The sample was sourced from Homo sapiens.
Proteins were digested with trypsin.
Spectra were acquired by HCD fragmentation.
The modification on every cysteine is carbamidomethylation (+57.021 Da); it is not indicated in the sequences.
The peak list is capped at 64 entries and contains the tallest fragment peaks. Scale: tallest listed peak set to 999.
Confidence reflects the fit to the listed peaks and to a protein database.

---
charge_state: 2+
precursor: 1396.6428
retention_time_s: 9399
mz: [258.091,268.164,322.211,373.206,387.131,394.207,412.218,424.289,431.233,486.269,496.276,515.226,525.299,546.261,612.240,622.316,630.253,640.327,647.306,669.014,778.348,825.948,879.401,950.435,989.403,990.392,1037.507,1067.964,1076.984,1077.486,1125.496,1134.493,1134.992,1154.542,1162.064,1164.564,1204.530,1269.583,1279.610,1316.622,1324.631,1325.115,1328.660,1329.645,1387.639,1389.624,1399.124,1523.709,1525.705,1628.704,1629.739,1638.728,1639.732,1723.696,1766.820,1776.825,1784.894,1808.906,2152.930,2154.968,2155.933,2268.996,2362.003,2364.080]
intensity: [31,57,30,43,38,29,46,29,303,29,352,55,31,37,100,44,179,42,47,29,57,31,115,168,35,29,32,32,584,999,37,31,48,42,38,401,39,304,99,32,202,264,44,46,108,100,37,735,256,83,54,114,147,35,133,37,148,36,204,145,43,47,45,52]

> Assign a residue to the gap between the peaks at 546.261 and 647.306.
Gap: 101.045 | Match: threonine (T) | Residue mass: 101.048

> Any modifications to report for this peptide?
Nope.

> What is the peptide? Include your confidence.
GSPGLLDPCEKDPFDTLATMTDQQR (confident, 99%)

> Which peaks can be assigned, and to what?
1077.486 y18++ isotope; 1523.709 y13; 1076.984 y18++; 1164.564 y10; 496.276 PGLLD internal; 1269.583 b12; 431.233 y3; 2152.930 y18; 1324.631 y23++; 630.253 PCEKD internal; 950.435 y8; 1639.732 y14 isotope; 1766.820 y15; 879.401 y7; 1638.728 y14; 1387.639 parent-H2O++; 1279.610 y11; 1628.704 b15; 778.348 y6; 268.164 PGL internal; 515.226 PCEK internal; 2364.080 y20-NH3; 1134.992 y19++ isotope; 647.306 y5; 412.218 b5; 622.316 b7-H2O; 1154.542 b11; 640.327 b7; 387.131 PCE internal; 546.261 y4; 1125.496 y19-H2O++; 1067.964 y18-H2O++; 525.299 b6; 1134.493 y19++; 258.091 PC internal; 394.207 b5-H2O

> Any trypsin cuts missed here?
Missed cleavages: 1; C-terminal to K11.